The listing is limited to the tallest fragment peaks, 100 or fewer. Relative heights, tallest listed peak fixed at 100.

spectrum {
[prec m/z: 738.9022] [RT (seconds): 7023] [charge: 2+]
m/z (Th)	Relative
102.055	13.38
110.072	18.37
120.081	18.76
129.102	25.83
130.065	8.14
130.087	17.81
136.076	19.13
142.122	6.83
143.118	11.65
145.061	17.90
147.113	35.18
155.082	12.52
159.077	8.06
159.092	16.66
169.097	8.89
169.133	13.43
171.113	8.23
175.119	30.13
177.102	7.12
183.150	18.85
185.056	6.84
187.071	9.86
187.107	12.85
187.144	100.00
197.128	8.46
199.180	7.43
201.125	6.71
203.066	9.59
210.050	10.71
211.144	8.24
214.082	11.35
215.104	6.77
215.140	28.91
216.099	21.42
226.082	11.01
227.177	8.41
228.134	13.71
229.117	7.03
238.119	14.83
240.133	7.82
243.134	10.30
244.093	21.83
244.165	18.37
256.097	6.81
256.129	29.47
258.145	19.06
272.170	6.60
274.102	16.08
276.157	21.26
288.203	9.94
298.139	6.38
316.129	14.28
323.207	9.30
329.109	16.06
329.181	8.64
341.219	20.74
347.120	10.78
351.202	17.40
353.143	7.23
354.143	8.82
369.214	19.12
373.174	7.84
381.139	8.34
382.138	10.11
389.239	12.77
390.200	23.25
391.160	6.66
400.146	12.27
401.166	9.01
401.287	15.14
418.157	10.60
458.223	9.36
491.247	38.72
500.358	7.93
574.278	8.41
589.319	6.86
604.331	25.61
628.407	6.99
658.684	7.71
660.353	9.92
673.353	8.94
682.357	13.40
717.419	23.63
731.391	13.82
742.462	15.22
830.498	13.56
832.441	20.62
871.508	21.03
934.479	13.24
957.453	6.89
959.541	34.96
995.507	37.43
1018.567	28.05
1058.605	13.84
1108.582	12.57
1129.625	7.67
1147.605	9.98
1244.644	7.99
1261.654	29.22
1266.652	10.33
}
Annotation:
* 102.06 = E immonium
* 129.10 = y1-H2O
* 130.09 = y1-NH3
* 136.08 = Y immonium
* 147.11 = y1
* 183.15 = a2
* 211.14 = b2
* 238.12 = internal-PGT-H2O
* 256.13 = internal-PGT
* 258.15 = y2-H2O
* 276.16 = y2
* 341.22 = a4
* 351.20 = b4-H2O
* 369.21 = b4
* 389.24 = y3
* 589.32 = y5
* 660.35 = y6
* 673.35 = y13-H2O++
* 682.36 = y13++
* 731.39 = y7
* 832.44 = y8
* 995.51 = y9
* 1108.58 = y10
* 1266.65 = y12
Top candidate: LPGTIYTAAAEIEK
Posterior probability: 99%
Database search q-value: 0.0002
Source protein: Hydroxysteroid dehydrogenase-like protein 2 (dhs-18, Q18639)
Protein positions: 53-66
Organism: Caenorhabditis elegans
Neutral mass: 1475.790 Da
Residues whose order the peaks leave open: G3-T4, A10-E11

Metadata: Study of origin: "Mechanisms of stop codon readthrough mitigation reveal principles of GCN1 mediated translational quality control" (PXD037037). Organisms in this study: Caenorhabditis elegans and Homo sapiens. For digestion, trypsin was used. Fragmentation by HCD; spectra measured on Q Exactive HF.